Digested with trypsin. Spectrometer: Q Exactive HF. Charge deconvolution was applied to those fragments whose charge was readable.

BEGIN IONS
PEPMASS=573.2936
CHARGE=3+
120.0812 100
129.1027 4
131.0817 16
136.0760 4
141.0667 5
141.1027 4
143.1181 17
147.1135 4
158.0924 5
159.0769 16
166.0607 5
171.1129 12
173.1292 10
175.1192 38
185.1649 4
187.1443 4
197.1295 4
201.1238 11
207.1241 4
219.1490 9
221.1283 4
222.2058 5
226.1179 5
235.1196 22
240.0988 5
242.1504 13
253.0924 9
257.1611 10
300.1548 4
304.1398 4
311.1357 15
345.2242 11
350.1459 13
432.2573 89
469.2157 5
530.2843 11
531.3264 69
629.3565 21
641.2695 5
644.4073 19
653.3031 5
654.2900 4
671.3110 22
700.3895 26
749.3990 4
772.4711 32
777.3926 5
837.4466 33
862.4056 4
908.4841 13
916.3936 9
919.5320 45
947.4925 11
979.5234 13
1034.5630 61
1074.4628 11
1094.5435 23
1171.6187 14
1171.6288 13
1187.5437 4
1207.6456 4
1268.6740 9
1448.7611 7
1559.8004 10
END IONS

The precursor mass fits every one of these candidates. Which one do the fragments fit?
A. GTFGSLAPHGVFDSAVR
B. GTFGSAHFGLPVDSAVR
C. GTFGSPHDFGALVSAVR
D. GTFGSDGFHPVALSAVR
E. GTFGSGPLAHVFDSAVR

Answer: C (GTFGSPHDFGALVSAVR).

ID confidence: 0.99
Ions assigned: y1 = 175.1192, y3 = 345.2242, y4 = 432.2573, y5 = 531.3264, y6 = 644.4073, y8 = 772.4711, y9 = 919.5320, y10 = 1034.5630, y11 = 1171.6187, y12 = 1268.6740, y15 = 1559.8004, b2 = 159.0769, b11 = 1074.4628, b12 = 1187.5437, y1-NH3 = 158.0924, y2-NH3 = 257.1611, b2-H2O = 141.0667, a2 = 131.0817, int(AV-CO) = 143.1181, int(AV) = 171.1129, int(PH-CO) = 207.1241, int(PH) = 235.1196, int(GAL) = 242.1504, int(HD) = 253.0924, int(PHD) = 350.1459, imm. F = 120.0812